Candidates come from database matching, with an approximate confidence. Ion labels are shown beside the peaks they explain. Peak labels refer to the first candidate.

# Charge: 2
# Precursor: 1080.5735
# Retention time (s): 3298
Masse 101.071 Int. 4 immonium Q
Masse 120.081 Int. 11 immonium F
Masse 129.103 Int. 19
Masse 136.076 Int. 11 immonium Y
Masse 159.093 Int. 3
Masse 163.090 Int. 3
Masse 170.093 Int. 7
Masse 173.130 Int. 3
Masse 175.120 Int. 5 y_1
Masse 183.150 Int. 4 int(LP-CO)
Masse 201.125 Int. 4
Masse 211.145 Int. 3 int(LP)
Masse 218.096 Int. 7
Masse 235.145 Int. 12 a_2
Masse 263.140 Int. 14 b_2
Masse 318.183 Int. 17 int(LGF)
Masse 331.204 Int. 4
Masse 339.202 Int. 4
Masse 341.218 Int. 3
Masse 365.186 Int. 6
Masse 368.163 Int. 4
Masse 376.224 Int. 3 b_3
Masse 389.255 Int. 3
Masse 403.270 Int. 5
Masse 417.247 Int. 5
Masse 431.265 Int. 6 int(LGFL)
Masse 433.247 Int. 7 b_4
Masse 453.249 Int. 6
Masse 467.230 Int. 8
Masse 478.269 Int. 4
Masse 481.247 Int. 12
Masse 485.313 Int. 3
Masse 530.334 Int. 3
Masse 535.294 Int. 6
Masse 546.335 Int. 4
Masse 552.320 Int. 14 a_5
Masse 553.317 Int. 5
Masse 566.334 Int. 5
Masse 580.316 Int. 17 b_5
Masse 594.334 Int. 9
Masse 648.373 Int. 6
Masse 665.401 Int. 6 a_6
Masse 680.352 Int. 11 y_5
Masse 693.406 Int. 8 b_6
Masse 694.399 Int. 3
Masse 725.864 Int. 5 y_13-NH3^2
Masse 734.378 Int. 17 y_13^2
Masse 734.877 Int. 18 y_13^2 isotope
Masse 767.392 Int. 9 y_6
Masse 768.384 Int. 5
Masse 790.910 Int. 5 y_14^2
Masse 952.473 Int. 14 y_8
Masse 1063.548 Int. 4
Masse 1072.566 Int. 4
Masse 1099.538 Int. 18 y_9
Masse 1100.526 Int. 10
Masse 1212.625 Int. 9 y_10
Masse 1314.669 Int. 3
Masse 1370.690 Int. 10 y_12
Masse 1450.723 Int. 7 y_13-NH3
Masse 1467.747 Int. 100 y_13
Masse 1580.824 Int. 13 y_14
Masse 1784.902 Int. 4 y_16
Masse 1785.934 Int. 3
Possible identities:
1. YVLGFLPGTIFGQSPFFNR (99%)
Modified residues: none
Chemical formula: C106H150N24O25
Monoisotopic mass: 2159.1204 Da
Backbone bonds with an ion: 12 of 18
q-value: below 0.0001
Neutral mass: 2159.132 Da
Residues whose order the peaks leave open: Y1-V2, G8-T9, G12-Q13, P15-N18

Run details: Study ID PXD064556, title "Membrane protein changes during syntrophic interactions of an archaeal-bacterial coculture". The study covers Nitratidesulfovibrio vulgaris str. Hildenborough and Methanococcus maripaludis S2. The sample: material: whole cells; medium: CCMA medium, anaerobic, 37 °C; time: stationary phase. Protein digestion was performed with trypsin. Which instrument and fragmentation? Orbitrap Exploris 480 and HCD.